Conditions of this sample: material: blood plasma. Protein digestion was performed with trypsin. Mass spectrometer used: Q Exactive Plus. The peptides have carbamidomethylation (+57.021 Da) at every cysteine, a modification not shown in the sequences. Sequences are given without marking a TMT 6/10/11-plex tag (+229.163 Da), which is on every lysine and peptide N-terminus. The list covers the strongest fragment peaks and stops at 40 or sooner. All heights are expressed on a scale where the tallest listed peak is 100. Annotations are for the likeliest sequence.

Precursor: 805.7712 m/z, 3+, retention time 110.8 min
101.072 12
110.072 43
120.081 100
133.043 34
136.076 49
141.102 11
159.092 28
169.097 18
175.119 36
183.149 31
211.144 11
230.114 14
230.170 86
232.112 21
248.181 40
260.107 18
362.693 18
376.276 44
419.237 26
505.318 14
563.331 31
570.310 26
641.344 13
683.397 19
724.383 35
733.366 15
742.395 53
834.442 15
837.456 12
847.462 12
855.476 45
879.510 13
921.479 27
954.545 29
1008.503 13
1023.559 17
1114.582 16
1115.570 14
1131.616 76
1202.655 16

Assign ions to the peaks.
175.119 = y1 +R, 563.331 = y4 +FQL, 834.442 = y7 +GVD, 921.479 = y8 +S, 1131.616 = y10 +PL, 1202.655 = y11 +A, 837.456 = y15++, 570.310 = b4, 641.344 = b5 +A, 742.395 = b6 +T, 855.476 = b7 +L, 954.545 = b8 +V, 1114.582 = b9 +C, 724.383 = b6-H2O, 141.102 = int(AP-CO), 169.097 = int(AP), 183.149 = int(PL-CO), 211.144 = int(PL), 232.112 = int(VC-CO), 260.107 = int(VC), 101.072 = immonium Q, 120.081 = immonium F, 133.043 = immonium C(cam), 230.170 = tag ion

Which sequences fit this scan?
PGADATLVCVAPLSGVDFQLR
Conf.: 0.99
Alternatives: -

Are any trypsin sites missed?
The peptide contains none.

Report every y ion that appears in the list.
y1, y4, y7, y8, y10, y11 and y15.